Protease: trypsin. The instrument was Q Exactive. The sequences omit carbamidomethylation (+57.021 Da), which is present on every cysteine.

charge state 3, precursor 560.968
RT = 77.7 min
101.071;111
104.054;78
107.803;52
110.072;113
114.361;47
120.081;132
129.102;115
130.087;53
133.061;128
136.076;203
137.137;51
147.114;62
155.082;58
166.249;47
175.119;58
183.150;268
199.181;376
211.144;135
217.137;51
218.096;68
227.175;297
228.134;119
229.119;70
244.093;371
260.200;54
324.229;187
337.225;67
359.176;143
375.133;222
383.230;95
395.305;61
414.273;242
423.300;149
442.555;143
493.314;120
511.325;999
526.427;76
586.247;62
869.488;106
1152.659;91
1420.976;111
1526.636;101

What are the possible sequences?
DQMLNPLNMLPPGLK (0.99)

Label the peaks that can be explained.
| m/z | ion |
|---|---|
| 101.071 | immonium Q |
| 104.054 | immonium M |
| 129.102 | y1-H2O+ |
| 130.087 | y1-NH3+ |
| 147.114 | y1+ |
| 244.093 | b2+ |
| 260.200 | y2+ |
| 359.176 | int(MLN) |
| 375.133 | b3+ |
| 414.273 | y4+ |
| 511.325 | y5+ |
| 869.488 | y8+ |